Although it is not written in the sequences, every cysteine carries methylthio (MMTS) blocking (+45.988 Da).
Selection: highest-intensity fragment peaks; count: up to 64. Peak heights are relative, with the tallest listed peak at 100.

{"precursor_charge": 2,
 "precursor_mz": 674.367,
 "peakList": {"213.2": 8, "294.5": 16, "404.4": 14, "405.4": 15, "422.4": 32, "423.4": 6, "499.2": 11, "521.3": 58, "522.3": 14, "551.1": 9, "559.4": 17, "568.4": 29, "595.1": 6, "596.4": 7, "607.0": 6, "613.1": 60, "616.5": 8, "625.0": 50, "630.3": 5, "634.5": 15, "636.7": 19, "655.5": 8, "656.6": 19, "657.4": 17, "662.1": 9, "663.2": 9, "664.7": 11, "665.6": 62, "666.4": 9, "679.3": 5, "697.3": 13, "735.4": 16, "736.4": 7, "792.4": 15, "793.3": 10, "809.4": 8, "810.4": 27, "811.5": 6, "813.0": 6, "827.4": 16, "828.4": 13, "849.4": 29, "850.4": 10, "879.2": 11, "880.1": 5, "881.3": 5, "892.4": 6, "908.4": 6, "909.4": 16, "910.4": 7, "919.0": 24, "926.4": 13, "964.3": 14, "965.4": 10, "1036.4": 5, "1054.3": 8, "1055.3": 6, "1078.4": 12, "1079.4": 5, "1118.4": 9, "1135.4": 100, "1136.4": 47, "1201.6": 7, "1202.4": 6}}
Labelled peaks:
- y10, 1135.4
- prec-H2O++, 665.6
- b6, 613.1
- y4, 521.3
- y11++, 625.0
- y10 isotope, 1136.4
- y3, 422.4
- y10++, 568.4
- y7, 849.4
- b8-NH3, 810.4
- y6, 735.4
- b9-NH3, 909.4
- b8, 827.4
- y5, 634.5
- y8, 964.3
- y4 isotope, 522.3
- b7-NH3, 697.3
- b9, 926.4
- y9, 1078.4
- b5, 499.2
- y8 isotope, 965.4
- y7 isotope, 850.4
- y10-NH3, 1118.4
- b8-H2O, 809.4
- b2, 213.2
- b6-NH3, 596.4
- b11, 1201.6
- y6 isotope, 736.4
- b9-NH3 isotope, 910.4
- b11 isotope, 1202.4
- y3 isotope, 423.4
- b6-H2O, 595.1
- b9-H2O, 908.4
- b8-NH3 isotope, 811.5
- b10-H2O, 1036.4
- y9 isotope, 1079.4
Interpretation: VLGNDNTIVQFK
Conf.: 99%
Chemical formula: C60H98N16O19
Calculated mass: 1346.7194 Da
Matched intensity: 71%
Protein match: Small ubiquitin-related modifier (BEMITA_LOCUS4815, A0A9P0A710)
Position in protein: 18-29
Measured neutral mass: 1346.719 Da
Residues the ladder does not order: Q10-F11

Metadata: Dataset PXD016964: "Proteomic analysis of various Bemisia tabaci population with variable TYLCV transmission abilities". Sample: Bemisia tabaci. Sample details: material: whole adult insects; medium: cotton seedlings. Proteins were subjected to digestion with trypsin. Instrument: LTQ Orbitrap Velos. Low-resolution MS/MS; allow 0.5 m/z on fragment masses.